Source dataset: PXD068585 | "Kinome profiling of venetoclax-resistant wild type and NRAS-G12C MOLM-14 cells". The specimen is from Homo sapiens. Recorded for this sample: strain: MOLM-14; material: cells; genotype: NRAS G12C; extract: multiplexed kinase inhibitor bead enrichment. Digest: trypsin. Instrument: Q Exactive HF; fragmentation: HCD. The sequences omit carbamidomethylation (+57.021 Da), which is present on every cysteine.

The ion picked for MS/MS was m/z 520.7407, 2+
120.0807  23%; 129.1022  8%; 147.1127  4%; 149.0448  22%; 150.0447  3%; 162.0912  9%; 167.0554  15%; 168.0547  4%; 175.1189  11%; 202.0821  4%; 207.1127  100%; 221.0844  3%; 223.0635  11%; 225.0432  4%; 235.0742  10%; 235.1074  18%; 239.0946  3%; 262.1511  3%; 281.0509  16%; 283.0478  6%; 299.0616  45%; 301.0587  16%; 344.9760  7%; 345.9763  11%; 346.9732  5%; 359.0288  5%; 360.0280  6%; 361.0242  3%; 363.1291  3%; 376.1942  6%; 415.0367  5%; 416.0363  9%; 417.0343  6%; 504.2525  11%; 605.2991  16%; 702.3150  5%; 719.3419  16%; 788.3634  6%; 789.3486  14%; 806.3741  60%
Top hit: SFSNTQNSR, secure, 99%
Elemental formula: C41H65N15O17
Monoisotopic mass: 1039.4683 Da
Precursor error: -1.4 ppm
Share of listed intensity explained: 55%
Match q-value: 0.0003
From protein: Serine/threonine-protein kinase Nek3 (NEK3, P51956)
Species: Homo sapiens
Observed mass: 1039.467 Da
Residues the ladder does not order: S1-F2
What each peak is:
a2: 207.1127
y7: 806.3741
Imm-F: 120.0807
b2: 235.1074
y5: 605.2991
y6: 719.3419
y7-NH3: 789.3486
y1: 175.1189
y4: 504.2525
y7-H2O: 788.3634
y3: 376.1942
y6-NH3: 702.3150
int(SN): 202.0821
y2: 262.1511